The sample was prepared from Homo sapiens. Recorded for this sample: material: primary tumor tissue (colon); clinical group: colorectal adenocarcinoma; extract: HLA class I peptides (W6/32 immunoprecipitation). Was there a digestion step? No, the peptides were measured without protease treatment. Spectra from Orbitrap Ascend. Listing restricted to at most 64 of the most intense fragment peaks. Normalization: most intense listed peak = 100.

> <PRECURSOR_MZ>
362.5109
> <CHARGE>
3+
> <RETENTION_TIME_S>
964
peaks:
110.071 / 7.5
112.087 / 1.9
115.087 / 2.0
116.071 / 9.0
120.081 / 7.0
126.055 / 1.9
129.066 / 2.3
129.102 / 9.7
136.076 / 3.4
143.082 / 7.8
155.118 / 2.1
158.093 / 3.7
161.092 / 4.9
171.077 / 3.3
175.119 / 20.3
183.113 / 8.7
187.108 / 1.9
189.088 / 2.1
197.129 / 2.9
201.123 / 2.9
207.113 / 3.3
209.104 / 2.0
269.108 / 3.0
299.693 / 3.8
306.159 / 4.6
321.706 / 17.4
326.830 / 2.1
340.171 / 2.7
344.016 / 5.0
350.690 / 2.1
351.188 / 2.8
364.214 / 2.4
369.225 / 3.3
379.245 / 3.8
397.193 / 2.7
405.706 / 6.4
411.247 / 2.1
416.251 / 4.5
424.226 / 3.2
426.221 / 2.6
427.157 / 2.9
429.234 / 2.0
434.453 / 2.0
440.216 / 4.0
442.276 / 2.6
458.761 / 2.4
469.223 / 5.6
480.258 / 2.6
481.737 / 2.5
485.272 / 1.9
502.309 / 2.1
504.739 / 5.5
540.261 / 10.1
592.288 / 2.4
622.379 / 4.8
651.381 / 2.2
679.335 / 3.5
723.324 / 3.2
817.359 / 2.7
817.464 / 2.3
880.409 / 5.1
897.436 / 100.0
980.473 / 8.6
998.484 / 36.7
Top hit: STSNRAYMR 0.99
Modifications: none
Monoisotopic mass: 1084.5084 Da
Protein: LIM domain only protein 7 (LMO7, Q8WWI1)
Protein's organism: Homo sapiens
Residues whose order the peaks leave open: N4-R5
Peak labels: 175.119 = y1, 306.159 = y2, 469.223 = y3, 540.261 = y4, 405.706 = y6^2, 897.436 = y7, 998.484 = y8, 189.088 = b2, 158.093 = y1-NH3, 679.335 = y5-NH3, 340.171 = y5-NH3^2, 397.193 = y6-NH3^2, 880.409 = y7-NH3, 440.216 = y7-H2O^2, 980.473 = y8-H2O, 171.077 = b2-H2O, 161.092 = a2, 112.087 = imm R-NH3, 136.076 = imm Y